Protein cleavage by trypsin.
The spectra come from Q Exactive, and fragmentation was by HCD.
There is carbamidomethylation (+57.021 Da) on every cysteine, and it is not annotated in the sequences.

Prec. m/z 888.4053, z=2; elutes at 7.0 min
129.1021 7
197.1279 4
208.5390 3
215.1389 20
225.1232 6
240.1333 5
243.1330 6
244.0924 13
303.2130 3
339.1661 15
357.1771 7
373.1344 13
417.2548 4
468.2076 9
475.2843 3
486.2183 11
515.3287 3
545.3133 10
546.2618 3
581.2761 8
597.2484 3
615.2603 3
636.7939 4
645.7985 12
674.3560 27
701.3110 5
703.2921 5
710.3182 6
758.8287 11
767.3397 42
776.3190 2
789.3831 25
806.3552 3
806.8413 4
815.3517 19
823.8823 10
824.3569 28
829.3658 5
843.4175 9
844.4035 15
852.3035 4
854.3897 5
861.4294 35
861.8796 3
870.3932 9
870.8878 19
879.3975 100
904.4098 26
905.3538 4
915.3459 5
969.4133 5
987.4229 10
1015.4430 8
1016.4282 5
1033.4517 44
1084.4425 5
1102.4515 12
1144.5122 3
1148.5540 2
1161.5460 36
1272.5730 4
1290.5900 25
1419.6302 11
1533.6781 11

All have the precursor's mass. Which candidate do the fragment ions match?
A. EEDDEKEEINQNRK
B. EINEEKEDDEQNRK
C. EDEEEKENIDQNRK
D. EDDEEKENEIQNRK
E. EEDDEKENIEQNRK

B: EINEEKEDDEQNRK.

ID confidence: secure, 99%
Explained peaks: y1-H2O = 129.10, a2 = 215.14, b2-H2O = 225.12, b2 = 243.13, int. NE = 244.09, y2 = 303.21, b3-H2O = 339.17, b3 = 357.18, int. NEE = 373.13, y3 = 417.25, b4-H2O = 468.21, b4 = 486.22, y4 = 545.31, y9²⁺ = 581.28, b5-H2O = 597.25, b5 = 615.26, y10-H2O²⁺ = 636.79, y10²⁺ = 645.80, y5 = 674.36, y11-H2O²⁺ = 701.31, y11²⁺ = 710.32, y12-NH3²⁺ = 758.83, y12²⁺ = 767.34, y6 = 789.38, b13-NH3²⁺ = 806.84, b13²⁺ = 815.35, y13²⁺ = 823.88, b7-H2O = 854.39, precursor-H2O²⁺ = 879.40, y7 = 904.41, b8-H2O = 969.41, b8 = 987.42, y8-H2O = 1015.44, y8-NH3 = 1016.43, y8 = 1033.45, b9-H2O = 1084.44, b9 = 1102.45, y9-NH3 = 1144.51, y9 = 1161.55, y10-H2O = 1272.57, y10 = 1290.59, y11 = 1419.63, y12 = 1533.68